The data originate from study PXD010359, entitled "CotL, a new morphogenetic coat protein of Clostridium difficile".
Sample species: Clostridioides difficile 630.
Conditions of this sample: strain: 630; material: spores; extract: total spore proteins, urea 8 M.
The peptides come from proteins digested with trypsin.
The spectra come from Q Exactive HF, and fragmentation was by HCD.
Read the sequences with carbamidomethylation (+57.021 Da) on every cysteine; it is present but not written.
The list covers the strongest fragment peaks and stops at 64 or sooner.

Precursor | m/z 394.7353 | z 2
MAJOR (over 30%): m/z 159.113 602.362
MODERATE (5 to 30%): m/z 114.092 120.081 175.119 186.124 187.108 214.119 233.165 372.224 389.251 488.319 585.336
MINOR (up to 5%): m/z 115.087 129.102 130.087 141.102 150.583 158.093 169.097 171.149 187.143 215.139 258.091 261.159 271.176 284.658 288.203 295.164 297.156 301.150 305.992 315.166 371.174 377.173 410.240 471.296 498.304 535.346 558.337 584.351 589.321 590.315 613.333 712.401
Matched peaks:
175.119 y1
288.203 y2
389.251 y3
488.319 y4
602.362 y5
187.108 b2
301.150 b3
158.093 y1-17
271.176 y2-17
372.224 y3-17
471.296 y4-17
584.351 y5-18
585.336 y5-17
169.097 b2-18
159.113 a2
186.124 internal VN-28
187.143 internal TL-28
214.119 internal VN
215.139 internal TL
297.156 internal NVT-18
315.166 internal NVT
Best match: SVNVTLR (prob. 99%)
Mods: none | Molecular formula: C33H61N11O11 | Theoretical neutral mass: 787.4552 Da | Error: +1.1 ppm | Share of listed intensity explained: 83% | Cleavages seen: 5 of 6 | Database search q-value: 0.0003 | Organism: Clostridioides difficile | Precursor neutral mass: 787.456 Da | Residues whose order the peaks leave open: S1-V2